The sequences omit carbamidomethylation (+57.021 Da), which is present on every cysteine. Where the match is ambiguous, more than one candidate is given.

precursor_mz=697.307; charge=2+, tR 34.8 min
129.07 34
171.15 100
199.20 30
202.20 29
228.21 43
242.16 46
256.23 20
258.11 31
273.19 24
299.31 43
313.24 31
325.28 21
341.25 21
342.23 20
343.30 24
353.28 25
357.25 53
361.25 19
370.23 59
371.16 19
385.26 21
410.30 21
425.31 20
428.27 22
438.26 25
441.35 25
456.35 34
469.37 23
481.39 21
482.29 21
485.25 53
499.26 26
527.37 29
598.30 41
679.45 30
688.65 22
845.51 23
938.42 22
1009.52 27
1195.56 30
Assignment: VVGEACCGEDAVK
Confidence in the match: good, 90%
Alternatives: none found
PTMs: only the fixed ones
Matched intensity: 46%
Bond coverage: 4 of 12
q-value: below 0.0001
Assigned peaks:
129.07,y1-H2O+
171.15,a2+
199.20,b2+
228.21,a3+
256.23,b3+
299.31,y3-H2O+
357.25,a4+
385.26,b4+
428.27,a5+
438.26,b5-H2O+
456.35,b5+
598.30,y11++ or b6-H2O+
688.65,prec-H2O++
938.42,y8+
1009.52,y9+
1195.56,y11+

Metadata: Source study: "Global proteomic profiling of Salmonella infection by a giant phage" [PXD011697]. The origin of the sample is Salmonella phage SPN3US. Sample details: material: cells; medium: M9CA medium with glucose. Digestion of the proteins employed trypsin. The instrument used was Orbitrap Fusion Lumos. Low-resolution MS/MS; allow 0.5 m/z on fragment masses.